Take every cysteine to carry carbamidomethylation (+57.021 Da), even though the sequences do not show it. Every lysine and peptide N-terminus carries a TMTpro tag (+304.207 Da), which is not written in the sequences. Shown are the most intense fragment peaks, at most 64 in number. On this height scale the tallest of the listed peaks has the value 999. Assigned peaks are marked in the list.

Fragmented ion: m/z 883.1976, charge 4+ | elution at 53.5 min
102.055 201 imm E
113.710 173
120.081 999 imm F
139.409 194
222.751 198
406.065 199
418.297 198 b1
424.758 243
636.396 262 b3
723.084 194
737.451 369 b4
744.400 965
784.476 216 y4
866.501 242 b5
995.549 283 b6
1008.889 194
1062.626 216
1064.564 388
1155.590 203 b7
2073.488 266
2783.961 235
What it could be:
  LFATEECFAICNQALQMHGGYGYLK (fairly high)
Modified residues: only the fixed ones; Molecular formula: C146[13C]14H243N35[15N]4O44S3; Monoisotopic mass: 3528.7489 Da; Mass error: +3.5 ppm; Explained intensity: 46%; Bond coverage: 7 of 24; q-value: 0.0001; Taxon: Mus musculus; Precursor neutral mass: 3528.761 Da

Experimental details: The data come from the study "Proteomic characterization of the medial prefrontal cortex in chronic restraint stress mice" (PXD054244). The specimen is from Mus musculus. Digested with trypsin. Analysis was carried out on Orbitrap Fusion Lumos.